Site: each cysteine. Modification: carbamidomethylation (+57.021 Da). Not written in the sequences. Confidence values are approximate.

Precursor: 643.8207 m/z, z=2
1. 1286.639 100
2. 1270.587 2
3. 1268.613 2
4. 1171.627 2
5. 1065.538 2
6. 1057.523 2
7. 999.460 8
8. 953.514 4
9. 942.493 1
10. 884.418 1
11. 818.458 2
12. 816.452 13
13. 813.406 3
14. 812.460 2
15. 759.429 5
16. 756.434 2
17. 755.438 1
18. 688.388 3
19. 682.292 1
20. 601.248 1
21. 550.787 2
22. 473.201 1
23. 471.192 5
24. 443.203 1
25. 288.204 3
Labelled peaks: 288.204 -> y2 +LR, 688.388 -> y6, 759.429 -> y7 +A, 816.452 -> y8 +G, 953.514 -> y9 +H, 550.787 -> y10^2+ +F, 1171.627 -> y11 +A, 471.192 -> b4, 884.418 -> b9, 999.460 -> b10 +D, 682.292 -> b7-H2O, 443.203 -> a4, 1286.639 -> parent
Rank 1: DAFHGATIADLR, firm, 99%
Molecular formula: C56H87N17O18; Theoretical neutral mass: 1285.6415 Da; Mass error: -11.4 ppm; Bonds covered: 8 of 11; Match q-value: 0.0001; Protein: Cystathionine beta-synthase (PDIGIT_LOCUS10559, A0A9W4XXB6); Position in protein: 360-371; Protein's organism: Periconia digitata; Neutral mass: 1285.627 Da

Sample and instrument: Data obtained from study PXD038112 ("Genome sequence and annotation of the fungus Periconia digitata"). The sample is from Periconia digitata. Conditions of this sample: strain: Y3 (CNCM I-4278); material: mycelium. The protease here was trypsin. The spectra were recorded on timsTOF Pro.